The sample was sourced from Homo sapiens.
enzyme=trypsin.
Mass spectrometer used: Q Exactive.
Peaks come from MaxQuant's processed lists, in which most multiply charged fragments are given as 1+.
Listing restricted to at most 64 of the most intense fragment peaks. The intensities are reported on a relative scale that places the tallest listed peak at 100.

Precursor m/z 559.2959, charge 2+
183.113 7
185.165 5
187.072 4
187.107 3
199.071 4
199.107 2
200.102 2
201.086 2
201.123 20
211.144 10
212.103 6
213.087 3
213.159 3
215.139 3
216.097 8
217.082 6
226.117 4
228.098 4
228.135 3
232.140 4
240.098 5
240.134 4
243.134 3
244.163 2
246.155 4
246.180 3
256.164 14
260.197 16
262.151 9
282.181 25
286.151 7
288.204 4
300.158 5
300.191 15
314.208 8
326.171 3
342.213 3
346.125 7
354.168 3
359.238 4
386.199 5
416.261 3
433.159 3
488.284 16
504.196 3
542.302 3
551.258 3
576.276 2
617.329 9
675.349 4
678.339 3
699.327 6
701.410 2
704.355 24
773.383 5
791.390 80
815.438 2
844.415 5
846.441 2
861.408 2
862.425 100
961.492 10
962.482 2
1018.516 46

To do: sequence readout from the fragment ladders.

The neutral mass is 1116.577 Da for the 2+ precursor at m/z 559.2959.

y ladder as read from the C-terminus, with water plus a proton (19.018) as the base:
y2 246.155: +227.137 = possibly A + R, or L/I + N, or Q + V (order not shown)
y3 359.238: +113.083 = L/I
y4 488.284: +129.046 = E
y5 617.329: +129.045 = E
y6 704.355: +87.026 = S
y7 791.390: +87.035 = S
y8 862.425: +71.035 = A
y9 961.492: +99.067 = V
y10 1018.516: +57.024 = G
From: last y ion; to: whole peptide (MH+); difference: 99.07 = V

Together the steps give VGVASSEEL[227.137 Da], with each open stretch written as its mass. L = Leu or Ile.

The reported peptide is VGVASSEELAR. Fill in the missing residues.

AR weighs 227.138, for the gap of 227.137.
The peptide's calculated mass is 1116.578 Da.

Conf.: very strong
What each peak is: 199.071 -> internal-SE-H2O; 215.139 -> internal-EL-CO; 217.082 -> internal-SE; 228.135 -> internal-GVA; 243.134 -> internal-EL; 246.155 -> y2; 256.164 -> b3; 300.158 -> y5-H2O(2+); 342.213 -> y3-NH3; 346.125 -> internal-SEE; 359.238 -> y3; 433.159 -> internal-SSEE; 488.284 -> y4; 617.329 -> y5; 704.355 -> y6; 773.383 -> y7-H2O; 791.390 -> y7; 844.415 -> y8-H2O; 862.425 -> y8; 961.492 -> y9; 1018.516 -> y10